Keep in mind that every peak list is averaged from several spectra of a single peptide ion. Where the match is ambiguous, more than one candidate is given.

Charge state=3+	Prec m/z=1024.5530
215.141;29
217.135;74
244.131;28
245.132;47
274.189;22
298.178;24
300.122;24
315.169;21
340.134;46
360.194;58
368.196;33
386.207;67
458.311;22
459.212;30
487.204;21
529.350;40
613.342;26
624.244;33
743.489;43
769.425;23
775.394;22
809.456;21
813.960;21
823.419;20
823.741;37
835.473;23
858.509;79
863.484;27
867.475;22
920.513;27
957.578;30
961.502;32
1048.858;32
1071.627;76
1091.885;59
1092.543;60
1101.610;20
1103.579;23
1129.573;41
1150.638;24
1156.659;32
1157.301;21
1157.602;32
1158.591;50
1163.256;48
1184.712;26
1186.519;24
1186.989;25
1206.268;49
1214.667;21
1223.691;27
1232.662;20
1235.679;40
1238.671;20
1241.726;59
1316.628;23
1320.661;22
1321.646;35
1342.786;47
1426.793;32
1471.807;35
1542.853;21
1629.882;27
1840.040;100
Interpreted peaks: 274.189 = y_2 +VR, 458.311 = y_4 +AI, 529.350 = y_5 +A, 743.489 = y_7 +TI, 858.509 = y_8 +D, 957.578 = y_9 +V, 1071.627 = y_10 +N, 1184.712 = y_11 +L, 1241.726 = y_12 +G, 1342.786 = y_13 +T, 1471.807 = y_14 +E, 1542.853 = y_15 +A, 1629.882 = y_16 +S, 1840.040 = y_18 +PI, 920.513 = y_18++, 1232.662 = b_11, 1223.691 = y_12-H2O, 863.484 = y_17-NH3++, 298.178 = PIS internal, 386.207 = TGLN internal
Best hit: LASQMNFLDIVPISAETGLNVDTIAAIVR [0.99]
Theoretical neutral mass: 3070.6373 Da | Matched intensity: 36% | Cleavages seen: 14 of 28 | From protein: GTPase Era (era, P06616) | Position in protein: 142-170 | Protein's organism: Escherichia coli | Order taken from the database: L1-V11, P12-I13, T23-I24, A26-I27, V28-R29

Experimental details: Biological source: Escherichia coli. MS2 fragmentation method: HCD.